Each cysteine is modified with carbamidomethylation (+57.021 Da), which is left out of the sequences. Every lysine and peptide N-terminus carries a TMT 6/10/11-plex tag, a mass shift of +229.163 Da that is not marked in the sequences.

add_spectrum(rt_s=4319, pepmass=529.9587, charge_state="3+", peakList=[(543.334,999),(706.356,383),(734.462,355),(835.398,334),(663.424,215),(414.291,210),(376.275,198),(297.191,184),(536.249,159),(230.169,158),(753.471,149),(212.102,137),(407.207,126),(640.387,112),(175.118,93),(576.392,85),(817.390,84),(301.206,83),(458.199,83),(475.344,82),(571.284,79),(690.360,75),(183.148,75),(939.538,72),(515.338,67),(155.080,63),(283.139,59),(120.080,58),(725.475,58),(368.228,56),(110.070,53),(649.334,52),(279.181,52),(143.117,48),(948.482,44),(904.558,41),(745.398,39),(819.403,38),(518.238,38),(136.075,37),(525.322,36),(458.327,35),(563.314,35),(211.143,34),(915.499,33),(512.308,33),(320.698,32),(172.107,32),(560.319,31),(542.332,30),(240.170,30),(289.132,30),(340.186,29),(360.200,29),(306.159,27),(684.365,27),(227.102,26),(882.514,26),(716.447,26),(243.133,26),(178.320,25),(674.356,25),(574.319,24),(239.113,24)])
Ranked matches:
1) ALEPLEGLETMR - almost certain, 99%
Formula: C66[13C]4H119N16[15N]O22S | Error: +0.1 ppm | Organism: Homo sapiens | Stretches of unproven order: none
Assigned peaks: y1 (175.118); PL-CO internal (183.148); PL internal (211.143); EP internal (227.102); cleaved tag (230.169); LE internal (243.133); y2-NH3 (289.132); b1 (301.206); y2 (306.159); LEP internal (340.186); y3 (407.207); b2 (414.291); a3 (515.338); y4-H2O (518.238); b3-H2O (525.322); y4 (536.249); b3 (543.334); b4 (640.387); y5 (649.334); y6 (706.356); a5 (725.475); b5 (753.471); y7-H2O (817.390); y7 (835.398); b6 (882.514); b7 (939.538); y8 (948.482)

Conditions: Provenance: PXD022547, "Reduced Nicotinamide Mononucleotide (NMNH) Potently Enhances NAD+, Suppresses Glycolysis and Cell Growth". This sample is of Homo sapiens origin. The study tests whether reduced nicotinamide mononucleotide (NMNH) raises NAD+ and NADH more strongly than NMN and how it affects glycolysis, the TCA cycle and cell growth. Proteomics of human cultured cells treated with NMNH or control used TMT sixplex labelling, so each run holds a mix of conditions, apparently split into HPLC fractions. Recorded for this sample: material: cultured cells. The proteins were cleaved with trypsin. Acquisition details: instrument Orbitrap Fusion Lumos, fragmentation HCD.